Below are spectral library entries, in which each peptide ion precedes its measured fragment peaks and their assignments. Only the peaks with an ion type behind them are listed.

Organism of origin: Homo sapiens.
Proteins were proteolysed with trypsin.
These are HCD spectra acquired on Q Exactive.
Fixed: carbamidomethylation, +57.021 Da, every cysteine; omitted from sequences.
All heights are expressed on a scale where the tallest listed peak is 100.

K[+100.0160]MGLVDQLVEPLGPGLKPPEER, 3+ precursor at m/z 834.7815
175.119 14 "y1+";
201.123 15 "a1+";
244.093 13 "internal DQ";
304.161 22 "y2+";
332.164 13 "a2+";
357.176 14 "internal DQL";
360.158 28 "b2+";
417.179 51 "b3+";
456.244 15 "internal LVDQ";
502.268 21 "a4+";
511.785 13 "y9++";
530.262 24 "b4+";
540.296 19 "y10++";
627.308 100 "y5+";
645.363 65 "y12++";
700.879 12 "y13-H2O++";
709.884 18 "y13++";
755.402 18 "y6+";
759.418 20 "y14++";
815.960 15 "y15++";
871.480 12 "y16-NH3++";
872.409 9 "b7+";
879.990 14 "y16++";
937.503 41 "y17++";
987.037 30 "b18++";
1022.561 31 "y9+";
1072.089 45 "y20++";
1079.583 32 "y10+";
1137.610 11 "y21++";
1289.720 79 "y12+";
1418.760 27 "y13+";
1517.832 16 "y14+"
How sure: high, 90%